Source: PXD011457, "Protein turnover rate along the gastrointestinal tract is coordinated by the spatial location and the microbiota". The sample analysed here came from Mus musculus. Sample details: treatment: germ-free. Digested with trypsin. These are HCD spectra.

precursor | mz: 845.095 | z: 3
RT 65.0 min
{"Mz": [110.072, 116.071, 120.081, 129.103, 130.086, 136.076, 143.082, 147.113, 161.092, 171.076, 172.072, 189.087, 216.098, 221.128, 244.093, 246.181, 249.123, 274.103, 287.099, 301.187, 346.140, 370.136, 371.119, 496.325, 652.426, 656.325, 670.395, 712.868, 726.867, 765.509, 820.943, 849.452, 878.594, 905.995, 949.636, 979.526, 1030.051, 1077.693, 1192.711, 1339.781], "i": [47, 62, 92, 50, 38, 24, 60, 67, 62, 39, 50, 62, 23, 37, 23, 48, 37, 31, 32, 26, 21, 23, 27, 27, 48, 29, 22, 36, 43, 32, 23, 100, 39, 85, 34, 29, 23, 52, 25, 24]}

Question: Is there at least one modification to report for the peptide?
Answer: Nope.

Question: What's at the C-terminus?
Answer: Lysine (K)

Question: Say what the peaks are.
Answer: 110.07 imm(H), 120.08 imm(F), 129.10 y1-H2O, 130.09 y1-NH3, 147.11 y1, 161.09 a2, 171.08 b2-H2O, 172.07 int(NG), 189.09 b2, 216.10 int(TN), 221.13 int(TF-CO), 244.09 int(DQ), 246.18 y2, 249.12 int(TF), 274.10 int(GDT), 287.10 int(NGD), 496.33 y4, 652.43 y5, 670.40 y11^2, 765.51 y6, 820.94 y14^2, 849.45 y15^2, 878.59 y7, 906.00 y16^2, 949.64 y8, 979.53 y17^2, 1030.05 y18^2, 1077.69 y9, 1192.71 y10, 1339.78 y11

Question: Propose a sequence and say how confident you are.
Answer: STNGDTFLGGEDFDQALLRHIVK
ID confidence: 0.99
Lower-ranked matches: none

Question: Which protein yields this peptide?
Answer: Stress-70 protein, mitochondrial (Hspa9, P38647), residues 266 to 288.